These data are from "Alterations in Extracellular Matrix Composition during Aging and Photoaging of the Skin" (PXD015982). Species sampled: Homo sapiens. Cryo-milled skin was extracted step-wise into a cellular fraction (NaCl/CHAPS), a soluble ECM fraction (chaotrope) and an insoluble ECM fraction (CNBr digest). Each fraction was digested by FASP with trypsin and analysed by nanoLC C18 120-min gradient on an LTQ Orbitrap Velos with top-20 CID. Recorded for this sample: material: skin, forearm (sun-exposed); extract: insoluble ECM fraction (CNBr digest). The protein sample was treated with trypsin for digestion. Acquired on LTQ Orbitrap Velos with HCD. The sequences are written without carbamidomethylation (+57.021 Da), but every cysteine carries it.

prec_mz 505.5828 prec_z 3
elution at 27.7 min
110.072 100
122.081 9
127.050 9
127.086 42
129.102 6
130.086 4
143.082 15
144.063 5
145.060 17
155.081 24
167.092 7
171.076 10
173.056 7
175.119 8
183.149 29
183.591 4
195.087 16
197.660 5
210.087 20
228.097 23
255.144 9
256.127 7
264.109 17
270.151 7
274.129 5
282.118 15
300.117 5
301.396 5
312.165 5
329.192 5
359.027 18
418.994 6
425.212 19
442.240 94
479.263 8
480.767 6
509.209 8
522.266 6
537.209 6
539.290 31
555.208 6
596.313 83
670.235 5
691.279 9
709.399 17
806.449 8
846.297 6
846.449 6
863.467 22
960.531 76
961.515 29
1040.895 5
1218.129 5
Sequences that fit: {"DGTSGHPGPIGPP(+15.99)GPR": "75%"}
Measured neutral mass: 1513.727 Da
Interpreted peaks: 110.07: immonium H; 442.24: y4+; 596.31: y6+; 960.53: y10+; 127.09: internal-PG-CO; 539.29: y5+; 155.08: internal-PG; 863.47: y9+; 425.21: y4-NH3+; 145.06: a2+; 264.11: internal-SGH-H2O; 709.40: y7+; 195.09: internal-GH; 282.12: internal-SGH; 143.08: internal-P(+15.99)G-CO; 171.08: internal-P(+15.99)G; 255.14: y2-NH3+; 691.28: b8-H2O+; 806.45: y8+; 175.12: y1+; 173.06: b2+; 167.09: internal-GH-CO; 270.15: y5++; 537.21: b6-H2O+; 522.27: y5-NH3+; 846.45: y9-NH3+; 480.77: y10++; 329.19: y3+; 312.17: y3-NH3+